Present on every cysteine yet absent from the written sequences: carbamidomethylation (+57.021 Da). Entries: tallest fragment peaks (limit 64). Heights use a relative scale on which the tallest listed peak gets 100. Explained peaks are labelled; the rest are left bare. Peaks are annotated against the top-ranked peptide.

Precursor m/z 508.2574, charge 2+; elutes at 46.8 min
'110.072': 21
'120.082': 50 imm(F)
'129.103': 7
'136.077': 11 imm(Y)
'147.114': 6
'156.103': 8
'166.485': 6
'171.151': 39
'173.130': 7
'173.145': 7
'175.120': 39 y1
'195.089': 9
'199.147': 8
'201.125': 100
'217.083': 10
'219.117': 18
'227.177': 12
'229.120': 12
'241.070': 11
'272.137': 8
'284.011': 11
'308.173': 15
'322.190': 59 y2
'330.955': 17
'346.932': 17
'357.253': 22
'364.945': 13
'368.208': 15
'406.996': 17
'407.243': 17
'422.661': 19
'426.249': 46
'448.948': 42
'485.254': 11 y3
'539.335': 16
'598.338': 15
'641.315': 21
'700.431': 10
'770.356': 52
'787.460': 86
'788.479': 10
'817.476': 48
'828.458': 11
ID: (ac)-WSKSYFR
How sure: high, 90%
Also possible: none close
Modified residues: acetylation on the N-terminus; Calculated mass: 1014.4923 Da; Precursor error: +7.8 ppm; Observed mass: 1014.500 Da; Order not shown by the fragments: W1-S4

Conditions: This sample is of Homo sapiens origin. Proteins were cut into peptides with trypsin. How were the ions fragmented? By HCD.